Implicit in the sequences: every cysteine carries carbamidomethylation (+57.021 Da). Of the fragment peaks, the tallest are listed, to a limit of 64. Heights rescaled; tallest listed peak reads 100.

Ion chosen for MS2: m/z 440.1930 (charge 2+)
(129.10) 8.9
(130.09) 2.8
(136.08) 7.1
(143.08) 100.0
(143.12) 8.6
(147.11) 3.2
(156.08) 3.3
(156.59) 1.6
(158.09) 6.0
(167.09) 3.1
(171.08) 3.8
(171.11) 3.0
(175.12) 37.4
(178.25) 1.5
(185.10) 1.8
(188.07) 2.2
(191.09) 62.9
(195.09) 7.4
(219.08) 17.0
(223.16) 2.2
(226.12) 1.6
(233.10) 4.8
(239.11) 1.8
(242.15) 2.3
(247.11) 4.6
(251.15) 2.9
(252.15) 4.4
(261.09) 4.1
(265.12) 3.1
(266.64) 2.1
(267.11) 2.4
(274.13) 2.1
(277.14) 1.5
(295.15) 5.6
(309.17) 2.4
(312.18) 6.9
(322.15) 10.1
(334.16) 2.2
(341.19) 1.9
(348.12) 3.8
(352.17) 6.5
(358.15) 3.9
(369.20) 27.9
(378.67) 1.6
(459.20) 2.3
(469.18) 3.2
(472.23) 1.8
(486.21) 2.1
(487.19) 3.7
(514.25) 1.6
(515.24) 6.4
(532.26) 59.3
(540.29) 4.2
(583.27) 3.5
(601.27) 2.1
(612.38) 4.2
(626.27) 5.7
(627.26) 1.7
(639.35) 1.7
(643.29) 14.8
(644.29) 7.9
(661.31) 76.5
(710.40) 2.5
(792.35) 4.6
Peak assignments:
175.12 → y1 +R
312.18 → y2 +H
369.20 → y3 +G
532.26 → y4 +Y
266.64 → y4 2+
661.31 → y5 +E
792.35 → y6 +M
219.08 → b2 +SM
348.12 → b3 +E
158.09 → y1-NH3
295.15 → y2-NH3
352.17 → y3-NH3
514.25 → y4-H2O
515.24 → y4-NH3
643.29 → y5-H2O
644.29 → y5-NH3
322.15 → y5-H2O 2+
191.09 → a2
167.09 → int(GH-CO)
195.09 → int(GH)
233.10 → int(ME-CO)
261.09 → int(ME)
358.15 → int(YGH)
487.19 → int(EYGH)
136.08 → imm. Y
Interpretation: SMEYGHR, very strong, 99%
Molecular formula: C36H54N12O12S
Error: +1.1 ppm
Explained intensity: 65%
Cleavages seen: 6 of 6
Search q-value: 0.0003
Precursor neutral mass: 878.371 Da

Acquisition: Sample from Moorella thermoacetica ATCC 39073. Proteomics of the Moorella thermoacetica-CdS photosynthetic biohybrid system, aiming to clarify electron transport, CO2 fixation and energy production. Protein cleavage by trypsin. MS instrument: Orbitrap Fusion Lumos | fragmentation: HCD.